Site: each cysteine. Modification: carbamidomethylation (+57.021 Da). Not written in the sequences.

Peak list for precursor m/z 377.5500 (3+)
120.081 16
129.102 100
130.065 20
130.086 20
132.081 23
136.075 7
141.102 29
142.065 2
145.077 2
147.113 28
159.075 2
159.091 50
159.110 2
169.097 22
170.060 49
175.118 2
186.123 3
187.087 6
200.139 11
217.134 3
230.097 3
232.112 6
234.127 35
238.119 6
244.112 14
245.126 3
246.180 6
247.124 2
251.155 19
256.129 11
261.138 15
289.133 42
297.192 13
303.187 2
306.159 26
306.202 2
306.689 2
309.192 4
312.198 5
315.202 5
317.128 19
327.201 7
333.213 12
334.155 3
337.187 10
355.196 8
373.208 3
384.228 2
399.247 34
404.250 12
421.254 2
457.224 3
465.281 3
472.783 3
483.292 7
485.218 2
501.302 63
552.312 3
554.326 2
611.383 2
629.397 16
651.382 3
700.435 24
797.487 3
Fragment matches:
m/z 147.113: y1 +K
m/z 246.180: y2 +V
m/z 333.213: y3 +S
m/z 404.250: y4 +A
m/z 501.302: y5 +P
m/z 251.155: y5(2+)
m/z 629.397: y6 +K
m/z 315.202: y6(2+)
m/z 700.435: y7 +A
m/z 797.487: y8 +P
m/z 399.247: y8(2+)
m/z 472.783: y9(2+) +F
m/z 334.155: b2 +WF
m/z 129.102: y1-H2O
m/z 130.086: y1-NH3
m/z 483.292: y5-H2O
m/z 611.383: y6-H2O
m/z 306.689: y6-NH3(2+)
m/z 355.196: b6-H2O(2+)
m/z 306.159: a2
m/z 141.102: PA-CO internal
m/z 159.075: AS internal
m/z 169.097: PA internal
m/z 200.139: AK internal
m/z 217.134: FP-CO internal
m/z 238.119: PAS-H2O internal
m/z 245.126: FP internal
m/z 256.129: PAS internal
m/z 297.192: PAK internal
m/z 465.281: PAKPA internal
m/z 552.312: PAKPAS internal
m/z 120.081: imm. F
m/z 159.091: imm. W
Interpretation: WFPAKPASVK
Assignment confidence: almost certain, 99%
Modifications: none | Elemental formula: C56H83N13O12 | Theoretical neutral mass: 1129.6284 Da | Intensity explained: 66% | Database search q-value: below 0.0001 | Protein match: Histone-like DNA-binding protein (Rmet_4742, Q1LE22) | Protein's organism: Cupriavidus metallidurans | Observed mass: 1129.628 Da | Residues the ladder does not order: none

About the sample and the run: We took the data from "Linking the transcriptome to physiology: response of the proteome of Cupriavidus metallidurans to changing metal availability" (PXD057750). The biological material was derived from Cupriavidus metallidurans CH34. Ultrasonication, ultracentrifugation into soluble and membrane fractions, SP3 digestion with trypsin/Lys-C, C18 cleanup; 180 min nanoLC gradient, Orbitrap Exploris 480 with FAIMS, label-free. Sample details: medium: Tris-buffered mineral salt medium with sodium gluconate. The sample was digested using trypsin. Run on Orbitrap Exploris 480, fragmented with HCD.